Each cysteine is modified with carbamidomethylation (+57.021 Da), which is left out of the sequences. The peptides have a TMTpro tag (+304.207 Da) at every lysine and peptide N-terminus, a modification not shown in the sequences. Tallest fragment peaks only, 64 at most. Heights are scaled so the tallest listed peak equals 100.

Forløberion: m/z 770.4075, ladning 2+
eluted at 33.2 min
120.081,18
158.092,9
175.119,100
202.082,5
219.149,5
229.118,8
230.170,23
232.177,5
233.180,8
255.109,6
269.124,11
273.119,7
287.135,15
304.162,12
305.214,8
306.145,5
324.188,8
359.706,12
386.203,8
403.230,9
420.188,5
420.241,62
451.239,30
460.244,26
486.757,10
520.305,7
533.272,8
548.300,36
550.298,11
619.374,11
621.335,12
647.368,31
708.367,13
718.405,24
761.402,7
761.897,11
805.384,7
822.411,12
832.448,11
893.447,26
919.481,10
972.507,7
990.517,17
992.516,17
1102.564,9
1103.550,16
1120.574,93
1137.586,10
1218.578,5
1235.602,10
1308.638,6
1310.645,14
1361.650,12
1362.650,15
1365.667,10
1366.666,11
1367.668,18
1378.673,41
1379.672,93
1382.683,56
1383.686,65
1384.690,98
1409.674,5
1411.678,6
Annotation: 175.119 -> y_1; 304.162 -> y_2; 403.230 -> y_3; 550.298 -> y_4; 621.335 -> y_5; 708.367 -> y_6; 822.411 -> y_7; 893.447 -> y_8; 992.516 -> y_9; 1120.574 -> y_10; 420.241 -> b_1; 548.300 -> b_2; 647.368 -> b_3; 718.405 -> b_4; 832.448 -> b_5; 919.481 -> b_6; 990.517 -> b_7; 1137.586 -> b_8; 158.092 -> y_1-NH3; 287.135 -> y_2-NH3; 386.203 -> y_3-NH3; 533.272 -> y_4-NH3; 805.384 -> y_7-NH3; 1102.564 -> y_10-H2O; 1103.550 -> y_10-NH3; 972.507 -> b_7-H2O; 520.305 -> a_2; 619.374 -> a_3; 761.402 -> prec-H2O 2+; 761.897 -> prec-NH3 2+; 202.082 -> NS internal; 229.118 -> VE internal; 255.109 -> ANS-H2O internal; 273.119 -> ANS internal; 306.145 -> SAF internal; 420.188 -> NSAF internal; 120.081 -> imm(F); 305.214 -> tag ion
Best match: DQVANSAFVER (0.99)
Monoisotopic mass: 1538.8014 Da
Intensity explained: 53%
Measured neutral mass: 1538.800 Da

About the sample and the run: Biological source: Rattus norvegicus. Sample conditions: material: whole brain. Proteins were proteolysed with trypsin. MS2 spectra: HCD, acquired on Orbitrap Fusion.